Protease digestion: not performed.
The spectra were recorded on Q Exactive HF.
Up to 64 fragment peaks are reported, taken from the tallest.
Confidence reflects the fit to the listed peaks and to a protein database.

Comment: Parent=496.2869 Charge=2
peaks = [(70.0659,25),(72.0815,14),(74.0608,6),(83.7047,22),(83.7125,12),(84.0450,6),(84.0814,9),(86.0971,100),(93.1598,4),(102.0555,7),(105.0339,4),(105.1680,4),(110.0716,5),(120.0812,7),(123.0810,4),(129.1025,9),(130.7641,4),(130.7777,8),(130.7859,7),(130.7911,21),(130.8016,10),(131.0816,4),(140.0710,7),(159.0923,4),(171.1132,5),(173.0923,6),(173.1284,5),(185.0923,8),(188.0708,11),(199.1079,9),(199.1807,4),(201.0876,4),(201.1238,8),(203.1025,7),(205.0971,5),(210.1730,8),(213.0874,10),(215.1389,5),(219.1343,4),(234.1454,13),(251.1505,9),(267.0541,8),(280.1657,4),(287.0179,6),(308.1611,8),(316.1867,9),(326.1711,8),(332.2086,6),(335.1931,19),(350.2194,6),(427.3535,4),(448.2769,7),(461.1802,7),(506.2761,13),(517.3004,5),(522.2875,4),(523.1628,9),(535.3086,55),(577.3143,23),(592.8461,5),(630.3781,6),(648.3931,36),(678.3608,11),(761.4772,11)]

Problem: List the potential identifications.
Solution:
* ETLLSLTSK 99%

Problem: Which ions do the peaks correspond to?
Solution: 234.1454 [y2]; 335.1931 [y3]; 448.2769 [y4]; 535.3086 [y5]; 648.3931 [y6]; 761.4772 [y7]; 129.1025 [y1-18]; 517.3004 [y5-18]; 630.3781 [y6-18]; 213.0874 [b2-18]; 326.1711 [b3-18]; 102.0555 [a1]; 203.1025 [a2]; 316.1867 [a3]; 173.1284 [int LS-28]; 201.1238 [int LS]; 215.1389 [int TL]; 74.0608 [T immonium]; 84.0450 [E-18 immonium]; 84.0814 [K-17 immonium]; 86.0971 [L/I immonium]

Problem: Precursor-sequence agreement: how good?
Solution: The deviation from the calculated m/z of 496.2871 is -0.5 ppm.

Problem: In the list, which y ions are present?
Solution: y2, y3, y4, y5, y6 and y7.

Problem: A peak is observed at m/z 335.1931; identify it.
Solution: The ion at m/z 335.1931 is y3, corresponding to the last 3 residues (TSK), charge 1+.

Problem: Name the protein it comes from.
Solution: Wings apart-like protein homolog (WAPL, Q7Z5K2), residues 797 to 805.